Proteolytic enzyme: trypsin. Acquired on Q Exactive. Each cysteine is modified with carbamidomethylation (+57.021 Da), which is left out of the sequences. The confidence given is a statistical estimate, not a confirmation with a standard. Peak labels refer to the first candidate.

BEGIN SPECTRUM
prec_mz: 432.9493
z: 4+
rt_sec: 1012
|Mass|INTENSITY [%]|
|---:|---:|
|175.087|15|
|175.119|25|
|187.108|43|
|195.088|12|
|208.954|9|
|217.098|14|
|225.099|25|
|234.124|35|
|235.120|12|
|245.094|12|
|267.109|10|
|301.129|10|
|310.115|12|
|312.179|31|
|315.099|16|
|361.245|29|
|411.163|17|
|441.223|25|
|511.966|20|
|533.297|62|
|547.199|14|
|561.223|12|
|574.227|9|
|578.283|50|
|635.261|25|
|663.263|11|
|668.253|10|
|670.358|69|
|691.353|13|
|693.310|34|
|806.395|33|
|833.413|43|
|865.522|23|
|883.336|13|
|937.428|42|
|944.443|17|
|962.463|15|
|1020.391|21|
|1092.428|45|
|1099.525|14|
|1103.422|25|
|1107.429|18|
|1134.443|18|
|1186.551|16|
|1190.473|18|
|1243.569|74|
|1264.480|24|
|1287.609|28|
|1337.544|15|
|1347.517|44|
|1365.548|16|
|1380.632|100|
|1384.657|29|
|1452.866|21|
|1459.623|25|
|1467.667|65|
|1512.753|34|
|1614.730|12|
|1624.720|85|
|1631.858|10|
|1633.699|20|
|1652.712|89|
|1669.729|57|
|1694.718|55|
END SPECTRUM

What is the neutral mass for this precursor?
1727.768 Da; that is (m/z − 1.00728) times 4.

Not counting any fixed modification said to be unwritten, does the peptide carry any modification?
No, none to report.

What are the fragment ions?
* 234.124 = a2
* 245.094 = b2-NH3
* 310.115 = int HGD
* 361.245 = y3
* 411.163 = int GSHE
* 533.297 = y5
* 670.358 = y6
* 833.413 = y7
* 944.443 = y8-H2O
* 962.463 = y8
* 1099.525 = y9
* 1186.551 = y10
* 1243.569 = y11
* 1380.632 = y12
* 1467.667 = y13
* 1614.730 = y14

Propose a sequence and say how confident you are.
NFSHGSHEYHGDTIK
Probability: 99%

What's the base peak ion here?
The ion observed at m/z 1380.632 is y12. It represents the last 12 residues (HGSHEYHGDTIK), charge 1+.

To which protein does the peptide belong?
Pyruvate kinase (LOC113118074, A0A6P6RBU5, Carassius auratus), residues 165 to 179 (shared; other genes: 2).